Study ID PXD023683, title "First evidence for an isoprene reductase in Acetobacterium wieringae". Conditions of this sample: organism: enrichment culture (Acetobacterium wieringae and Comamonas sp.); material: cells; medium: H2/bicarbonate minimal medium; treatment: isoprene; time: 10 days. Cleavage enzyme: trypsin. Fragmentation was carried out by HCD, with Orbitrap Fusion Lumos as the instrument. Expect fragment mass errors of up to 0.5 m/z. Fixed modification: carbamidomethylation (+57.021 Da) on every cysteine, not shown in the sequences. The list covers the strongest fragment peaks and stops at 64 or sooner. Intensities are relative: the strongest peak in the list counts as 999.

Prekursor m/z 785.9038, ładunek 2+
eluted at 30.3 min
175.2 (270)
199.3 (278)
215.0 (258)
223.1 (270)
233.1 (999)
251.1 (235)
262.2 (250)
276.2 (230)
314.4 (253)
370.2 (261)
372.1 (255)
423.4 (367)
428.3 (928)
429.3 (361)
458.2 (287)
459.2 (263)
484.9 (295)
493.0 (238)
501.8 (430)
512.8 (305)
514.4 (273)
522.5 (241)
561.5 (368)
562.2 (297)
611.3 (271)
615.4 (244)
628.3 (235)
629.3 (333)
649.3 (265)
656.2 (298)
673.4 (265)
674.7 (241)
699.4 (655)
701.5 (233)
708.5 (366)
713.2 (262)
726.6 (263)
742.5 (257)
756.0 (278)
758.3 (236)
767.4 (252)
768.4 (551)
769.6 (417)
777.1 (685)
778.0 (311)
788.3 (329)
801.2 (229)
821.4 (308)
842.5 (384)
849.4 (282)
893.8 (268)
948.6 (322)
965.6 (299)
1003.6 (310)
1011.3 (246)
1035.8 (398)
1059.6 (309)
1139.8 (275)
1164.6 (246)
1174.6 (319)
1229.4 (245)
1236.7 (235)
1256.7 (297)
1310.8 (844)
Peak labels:
m/z 276.2: y2+ +EK
m/z 423.4: y3+ +F
m/z 708.5: y6+ +TAI
m/z 965.6: y8+ +EK
m/z 1310.8: y11+ +SEE
m/z 656.2: y11++
m/z 777.1: precursor-H2O++
Rank 1: FISEEEKTAIFEK, 0.95
Formula: C72H111N15O24
Precursor mass error: +0.3 ppm
Intensity explained: 15%
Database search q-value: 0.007
Neutral mass: 1569.793 Da